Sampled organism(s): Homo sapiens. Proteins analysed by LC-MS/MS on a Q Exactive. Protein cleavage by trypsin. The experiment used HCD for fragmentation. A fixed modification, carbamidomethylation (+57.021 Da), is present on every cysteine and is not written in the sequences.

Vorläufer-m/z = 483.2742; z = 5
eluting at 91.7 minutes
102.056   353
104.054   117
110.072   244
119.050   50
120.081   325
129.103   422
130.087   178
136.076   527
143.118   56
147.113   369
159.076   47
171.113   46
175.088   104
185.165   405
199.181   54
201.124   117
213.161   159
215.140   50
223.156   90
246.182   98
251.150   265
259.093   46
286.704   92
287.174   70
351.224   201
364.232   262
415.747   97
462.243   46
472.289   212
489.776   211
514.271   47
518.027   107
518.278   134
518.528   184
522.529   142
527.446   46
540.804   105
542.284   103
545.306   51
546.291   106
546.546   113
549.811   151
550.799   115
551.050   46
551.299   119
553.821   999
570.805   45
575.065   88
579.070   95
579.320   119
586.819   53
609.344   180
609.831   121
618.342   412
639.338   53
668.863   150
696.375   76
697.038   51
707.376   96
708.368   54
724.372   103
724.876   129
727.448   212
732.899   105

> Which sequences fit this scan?
1. VILHLKEDQTEYLEERRIK (99%)

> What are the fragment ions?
{"imm E": 102.056, "imm H": 110.072, "y1-H2O": 129.103, "y1-NH3": 130.087, "imm Y": 136.076, "y1": 147.113, "a2": 185.165, "b2": 213.161, "int. LH-CO": 223.156, "int. LH": 251.150, "int. EE": 259.093, "y4++": 286.704, "y5++": 351.224, "y6++": 415.747, "y7++": 472.289, "y8-NH3++": 545.306, "y8++": 553.821, "y9-NH3++": 609.831, "y9++": 618.342, "y10++": 668.863, "y16+++": 696.375, "y11++": 732.899}